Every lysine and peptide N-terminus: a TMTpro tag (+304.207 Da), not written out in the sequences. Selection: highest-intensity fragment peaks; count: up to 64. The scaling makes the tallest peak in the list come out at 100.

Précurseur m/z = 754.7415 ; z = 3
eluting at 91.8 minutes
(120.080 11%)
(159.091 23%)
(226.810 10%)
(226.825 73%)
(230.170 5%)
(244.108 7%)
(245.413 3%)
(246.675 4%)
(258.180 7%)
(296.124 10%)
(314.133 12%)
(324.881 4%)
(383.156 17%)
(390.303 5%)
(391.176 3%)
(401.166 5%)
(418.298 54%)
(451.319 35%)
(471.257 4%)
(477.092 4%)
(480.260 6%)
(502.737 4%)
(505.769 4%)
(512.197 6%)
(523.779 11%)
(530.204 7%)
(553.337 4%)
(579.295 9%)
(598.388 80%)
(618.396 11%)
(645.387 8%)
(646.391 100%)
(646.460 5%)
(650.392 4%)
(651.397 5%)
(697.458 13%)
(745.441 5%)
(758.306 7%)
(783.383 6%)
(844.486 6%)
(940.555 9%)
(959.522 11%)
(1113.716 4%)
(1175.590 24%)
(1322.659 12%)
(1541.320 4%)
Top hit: LPMPTDSEFWGVFK
Probability: 99%
Chemical formula: C95[13C]14H162N18[15N]4O27S
Monoisotopic mass: 2261.2052 Da
Precursor error: -1.1 ppm
Matched intensity: 65%
Protein's organism: Bdellovibrio bacteriovorus
Annotated peaks: 646.39 b3 | 598.39 y2 | 418.30 b1 | 451.32 y1 | 1175.59 b8 | 159.09 immonium W | 697.46 y3 | 314.13 internal PTD | 1322.66 b9 | 959.52 b6 | 120.08 immonium F | 618.40 a3 | 296.12 internal PTD-H2O | 940.56 y5 | 244.11 internal WG | 844.49 b5 | 401.17 internal PTDS | 390.30 a1 | 391.18 internal FWG

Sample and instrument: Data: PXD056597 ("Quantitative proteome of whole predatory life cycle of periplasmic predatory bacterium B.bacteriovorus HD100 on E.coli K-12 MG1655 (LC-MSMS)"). The sample derives from Bdellovibrio bacteriovorus HD100. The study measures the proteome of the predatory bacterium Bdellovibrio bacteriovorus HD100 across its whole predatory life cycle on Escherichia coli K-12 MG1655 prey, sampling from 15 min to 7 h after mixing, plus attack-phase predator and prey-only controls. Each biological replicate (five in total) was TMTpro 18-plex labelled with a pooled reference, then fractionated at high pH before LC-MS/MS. Proteolysis: trypsin. The experiment used Orbitrap Fusion Lumos as its mass spectrometer.